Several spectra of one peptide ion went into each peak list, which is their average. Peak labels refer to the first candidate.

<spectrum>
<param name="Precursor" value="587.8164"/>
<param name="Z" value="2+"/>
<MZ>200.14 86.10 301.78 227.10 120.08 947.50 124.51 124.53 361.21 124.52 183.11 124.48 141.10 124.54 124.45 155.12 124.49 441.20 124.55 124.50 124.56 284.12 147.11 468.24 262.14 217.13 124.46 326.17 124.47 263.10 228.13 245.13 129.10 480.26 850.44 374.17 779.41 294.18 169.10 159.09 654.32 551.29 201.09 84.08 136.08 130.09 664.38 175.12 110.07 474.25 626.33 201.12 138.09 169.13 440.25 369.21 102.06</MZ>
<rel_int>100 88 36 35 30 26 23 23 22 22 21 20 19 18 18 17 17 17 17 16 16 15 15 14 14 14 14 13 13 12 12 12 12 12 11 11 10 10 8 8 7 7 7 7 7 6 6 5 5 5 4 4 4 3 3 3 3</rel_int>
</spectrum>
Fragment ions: imm(K-NH3) 84.08, imm(L/I) 86.10, imm(F) 120.08, y1-H2O+ 129.10, y1-NH3+ 130.09, y1+ 147.11, imm(W) 159.09, a2+ 200.14, b2+ 228.13, internal PAD 284.12, y2+ 294.18, internal PADLA 468.24, y8++ 474.25, y3+ 480.26, y4+ 551.29, internal PADLAW 654.32, y5+ 664.38, y6+ 779.41, y7+ 850.44, y8+ 947.50
Best hit: NLPADLAWFK
Estimated probability: 0.99
Other possibilities: n/a
Formula: C57H83N13O14
Calculated monoisotopic mass: 1173.6182 Da
Protein: Dihydrofolate reductase (folA, P0ABQ4)
Residues: 23-32
Species: Escherichia coli
Order taken from the database: N1-L2

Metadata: The sample was sourced from Escherichia coli. Acquired with HCD fragmentation.